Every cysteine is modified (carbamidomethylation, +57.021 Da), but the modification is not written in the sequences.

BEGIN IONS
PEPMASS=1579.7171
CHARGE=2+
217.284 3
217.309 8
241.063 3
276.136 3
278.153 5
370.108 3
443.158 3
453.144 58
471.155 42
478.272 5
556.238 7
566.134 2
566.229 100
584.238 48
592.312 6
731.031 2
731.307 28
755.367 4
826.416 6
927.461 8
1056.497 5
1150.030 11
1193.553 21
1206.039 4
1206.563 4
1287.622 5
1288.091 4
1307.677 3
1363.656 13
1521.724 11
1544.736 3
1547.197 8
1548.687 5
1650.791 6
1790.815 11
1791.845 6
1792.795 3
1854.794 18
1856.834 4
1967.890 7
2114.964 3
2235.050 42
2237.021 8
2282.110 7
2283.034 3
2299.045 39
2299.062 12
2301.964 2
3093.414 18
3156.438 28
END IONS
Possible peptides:
1) CPETLFQPSFIGMESAGIHETAYNSIMK (0.90)
Chemical formula: C139H212N34O44S3; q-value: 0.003; Residues the ladder does not order: C1-Q7, P8-M13, S15-A16, G17-I18, S25-I26, M27-K28
Fragment annotation:
278.153 y(2)+
478.272 y(4)+
592.312 y(5)+
755.367 y(6)+
826.416 y(7)+
927.461 y(8)+
1056.497 y(9)+
1193.553 y(10)+
1363.656 y(12)+
1521.724 y(14)+
1650.791 y(15)+
2283.034 y(21)+

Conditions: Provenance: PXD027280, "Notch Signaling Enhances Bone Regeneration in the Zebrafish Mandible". Material from Danio rerio was analysed. The sample: material: regenerating mandible tissue. Peptides were generated by digestion with trypsin. Spectra from Q Exactive HF. Where isotope peaks gave a fragment's charge, it was converted to its singly charged m/z.